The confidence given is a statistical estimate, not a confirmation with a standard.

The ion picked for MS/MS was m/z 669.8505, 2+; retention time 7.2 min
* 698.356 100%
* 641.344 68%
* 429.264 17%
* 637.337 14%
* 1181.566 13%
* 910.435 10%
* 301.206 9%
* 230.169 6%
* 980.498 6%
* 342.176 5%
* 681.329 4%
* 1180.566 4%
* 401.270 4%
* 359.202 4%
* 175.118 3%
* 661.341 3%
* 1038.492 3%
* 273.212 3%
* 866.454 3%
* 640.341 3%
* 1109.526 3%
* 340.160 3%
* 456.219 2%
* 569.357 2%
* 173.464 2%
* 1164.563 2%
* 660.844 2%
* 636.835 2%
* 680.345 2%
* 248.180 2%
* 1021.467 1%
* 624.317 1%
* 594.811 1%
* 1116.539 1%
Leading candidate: (+229.16)-AQPDPQNPSR, confident
Mods: a TMT 6/10/11-plex tag on the N-terminus
Molecular formula: C53[13C]4H92N17[15N]O19
Monoisotopic mass: 1337.6891 Da
Error: -2.0 ppm
Cleavages seen: 6 of 9
Stretches of unproven order: P3-D4, P5-Q6, P8-S9
Identified fragments:
* 698.356 100% y6
* 641.344 68% b4
* 429.264 17% b2
* 637.337 14% ?
* 1181.566 13% ?
* 910.435 10% y8
* 301.206 9% b1
* 230.169 6% tag ion
* 980.498 6% b7
* 342.176 5% y3-NH3
* 681.329 4% y6-NH3
* 1180.566 4% ?
* 401.270 4% a2
* 359.202 4% y3
* 175.118 3% y1
* 661.341 3% parent-NH3(2+)
* 1038.492 3% y9
* 273.212 3% a1
* 866.454 3% b6
* 640.341 3% ?
* 1109.526 3% ?
* 340.160 3% int PQN
* 456.219 2% y4-NH3
* 569.357 2% ?
* 173.464 2% ?
* 1164.563 2% ?
* 660.844 2% parent-H2O(2+)
* 636.835 2% ?
* 680.345 2% y6-H2O
* 248.180 2% ?
* 1021.467 1% y9-NH3
* 624.317 1% b4-NH3
* 594.811 1% ?
* 1116.539 1% ?

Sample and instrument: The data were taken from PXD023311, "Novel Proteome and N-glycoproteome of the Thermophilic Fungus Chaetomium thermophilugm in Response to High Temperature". Organism: Thermochaetoides thermophila. Sample conditions: strain: CGMCC 3.17990; material: mycelium; medium: CCM medium; time: 3 days growth; temperature: 30, 50 and 55 °C mixed in one TMT set; fraction: 7. Proteins were cut into peptides with trypsin. Mass spectrometer Q Exactive Plus, fragmentation HCD.